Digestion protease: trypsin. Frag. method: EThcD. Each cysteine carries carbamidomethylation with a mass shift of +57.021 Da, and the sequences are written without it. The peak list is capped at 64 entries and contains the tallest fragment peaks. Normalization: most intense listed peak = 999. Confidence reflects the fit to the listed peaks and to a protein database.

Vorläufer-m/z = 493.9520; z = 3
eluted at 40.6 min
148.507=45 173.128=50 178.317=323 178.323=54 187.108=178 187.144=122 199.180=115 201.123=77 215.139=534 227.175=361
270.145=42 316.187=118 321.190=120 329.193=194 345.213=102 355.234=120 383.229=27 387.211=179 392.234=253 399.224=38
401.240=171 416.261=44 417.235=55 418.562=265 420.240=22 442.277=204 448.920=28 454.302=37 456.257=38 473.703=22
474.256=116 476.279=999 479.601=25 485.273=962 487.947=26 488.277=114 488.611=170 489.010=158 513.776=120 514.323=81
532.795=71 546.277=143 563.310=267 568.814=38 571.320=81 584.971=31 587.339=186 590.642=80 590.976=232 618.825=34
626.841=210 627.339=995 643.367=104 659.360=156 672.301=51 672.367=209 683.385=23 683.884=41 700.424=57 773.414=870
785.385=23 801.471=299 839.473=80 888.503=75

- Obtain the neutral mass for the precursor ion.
  1478.834 Da, i.e. (m/z − 1.00728) × 3.

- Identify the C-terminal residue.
  The residue is arginine (R).

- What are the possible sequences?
  IIQVDRNPQALGR (highly likely, 95%)

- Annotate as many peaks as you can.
  a2 199.180
b2 227.175
y6^2 321.190
b3 355.234
y4 416.261
y11^3 418.562
b7^2 420.240
b4 454.302
y8^2 456.257
p-18^3 487.947
p-17^3 488.277
p-17^3+i 488.611
y9^2 513.776
b9^2 532.795
y10^2 563.310
y11-17^2 618.825
y11^2 627.339
y12^2 683.884
b7 839.473
Probable second peptide in the scan: VSTILETPK, charge 2, m/z 494.29; its peaks: b2 187.108, y3 345.213, b4 401.240, y4 474.256, b5 514.323, y5 587.339, b6 643.367, y6 700.424, y7 801.471, y8 888.503